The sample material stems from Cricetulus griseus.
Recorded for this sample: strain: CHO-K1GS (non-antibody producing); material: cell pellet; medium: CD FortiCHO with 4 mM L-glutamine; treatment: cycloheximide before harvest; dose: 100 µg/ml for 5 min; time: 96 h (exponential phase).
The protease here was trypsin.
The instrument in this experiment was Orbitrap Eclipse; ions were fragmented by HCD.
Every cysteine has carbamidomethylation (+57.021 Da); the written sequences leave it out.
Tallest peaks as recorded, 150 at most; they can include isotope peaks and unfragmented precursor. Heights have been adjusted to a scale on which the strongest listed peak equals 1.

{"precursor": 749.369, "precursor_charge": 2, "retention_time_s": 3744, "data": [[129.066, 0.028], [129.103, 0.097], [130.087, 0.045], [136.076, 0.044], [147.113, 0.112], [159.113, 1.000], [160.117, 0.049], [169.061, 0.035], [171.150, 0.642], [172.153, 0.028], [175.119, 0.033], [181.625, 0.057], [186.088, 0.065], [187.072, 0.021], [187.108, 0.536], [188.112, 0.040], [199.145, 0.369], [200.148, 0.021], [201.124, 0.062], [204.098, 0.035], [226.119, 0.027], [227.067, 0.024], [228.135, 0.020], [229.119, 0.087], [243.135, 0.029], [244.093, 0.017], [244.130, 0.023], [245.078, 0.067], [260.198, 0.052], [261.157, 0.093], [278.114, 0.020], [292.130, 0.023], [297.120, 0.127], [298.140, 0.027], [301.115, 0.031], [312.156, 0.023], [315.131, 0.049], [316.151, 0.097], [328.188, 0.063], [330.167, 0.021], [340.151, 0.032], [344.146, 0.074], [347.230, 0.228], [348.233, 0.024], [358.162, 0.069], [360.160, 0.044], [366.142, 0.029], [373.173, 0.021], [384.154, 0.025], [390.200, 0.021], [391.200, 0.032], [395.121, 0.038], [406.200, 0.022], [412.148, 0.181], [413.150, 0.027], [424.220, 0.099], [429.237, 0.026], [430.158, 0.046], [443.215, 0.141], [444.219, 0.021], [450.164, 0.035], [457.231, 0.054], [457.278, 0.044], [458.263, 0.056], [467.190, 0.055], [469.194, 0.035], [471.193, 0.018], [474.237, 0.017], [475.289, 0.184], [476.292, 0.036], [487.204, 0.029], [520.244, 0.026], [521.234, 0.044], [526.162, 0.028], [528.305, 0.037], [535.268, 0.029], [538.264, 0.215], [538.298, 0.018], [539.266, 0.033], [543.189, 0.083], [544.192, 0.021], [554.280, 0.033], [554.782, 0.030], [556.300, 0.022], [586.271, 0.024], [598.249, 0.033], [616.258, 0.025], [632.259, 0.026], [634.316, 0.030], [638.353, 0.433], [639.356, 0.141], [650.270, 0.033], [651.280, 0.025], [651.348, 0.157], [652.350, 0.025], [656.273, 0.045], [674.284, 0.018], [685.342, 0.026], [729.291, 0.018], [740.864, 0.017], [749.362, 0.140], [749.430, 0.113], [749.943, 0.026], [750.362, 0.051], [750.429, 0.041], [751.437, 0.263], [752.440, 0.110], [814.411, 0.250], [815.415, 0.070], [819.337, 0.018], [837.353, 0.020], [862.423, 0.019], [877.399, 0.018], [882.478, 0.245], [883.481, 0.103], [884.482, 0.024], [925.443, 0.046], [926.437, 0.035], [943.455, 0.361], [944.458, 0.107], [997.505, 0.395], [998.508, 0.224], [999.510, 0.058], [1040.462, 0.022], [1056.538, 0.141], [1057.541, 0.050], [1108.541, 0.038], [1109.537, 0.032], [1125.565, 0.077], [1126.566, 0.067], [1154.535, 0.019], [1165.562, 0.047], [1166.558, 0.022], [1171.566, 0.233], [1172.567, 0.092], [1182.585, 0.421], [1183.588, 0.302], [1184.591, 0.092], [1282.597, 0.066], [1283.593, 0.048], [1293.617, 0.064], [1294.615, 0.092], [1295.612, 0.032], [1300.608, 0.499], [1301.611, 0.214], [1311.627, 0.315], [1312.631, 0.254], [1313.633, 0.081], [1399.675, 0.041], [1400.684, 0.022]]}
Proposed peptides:
1. SVEGQDMLYQSLK (prob. 99%)
Molecular formula: C64H104N16O23S; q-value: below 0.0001; Precursor neutral mass: 1496.723 Da
Interpreted peaks: {"129.103": "y1-H2O", "130.087": "y1-NH3", "136.076": "Imm-Y", "147.113": "y1", "159.113": "a2", "160.117": "a2 M+1", "169.061": "internal EG-H2O", "186.088": "internal GQ", "187.072": "internal EG", "187.108": "b2", "188.112": "b2 M+1", "201.124": "internal SL", "229.119": "internal VE", "244.093": "internal QD", "260.198": "y2", "292.130": "internal YQ", "297.120": "internal EGQ-H2O", "298.140": "b3-H2O", "301.115": "internal GQD", "315.131": "internal EGQ", "316.151": "b3", "347.230": "y3", "348.233": "y3 M+1", "360.160": "internal DML", "373.173": "b4", "430.158": "internal EGQD", "457.278": "y4-H2O", "458.263": "y4-NH3", "475.289": "y4", "476.292": "y4 M+1", "554.280": "y9-H2O^2", "554.782": "y9-H2O^2 M+1", "598.249": "b6-H2O", "616.258": "b6", "638.353": "y5", "639.356": "y5 M+1", "729.291": "b7-H2O", "751.437": "y6", "752.440": "y6 M+1", "882.478": "y7", "883.481": "y7 M+1", "884.482": "y7 M+2", "997.505": "y8", "998.508": "y8 M+1", "999.510": "y8 M+2", "1108.541": "y9-NH3", "1109.537": "y9-NH3 M+1", "1125.565": "y9", "1126.566": "y9 M+1", "1165.562": "y10-NH3", "1166.558": "y10-NH3 M+1", "1182.585": "y10", "1183.588": "y10 M+1", "1184.591": "y10 M+2", "1293.617": "y11-H2O", "1294.615": "y11-H2O M+1", "1295.612": "y11-H2O M+2", "1311.627": "y11", "1312.631": "y11 M+1", "1313.633": "y11 M+2"}
Another precursor seems to contribute: VVEDIEYLNYNK [z=2] - b2 199.145, y2 261.157, b3 328.188, y3 424.220, b4 443.215, y4 538.264, b5 556.300, y5 651.348, b6 685.342, y6 814.411, y7 943.455, y8 1056.538, y9 1171.566, y10 1300.608, y11 1399.675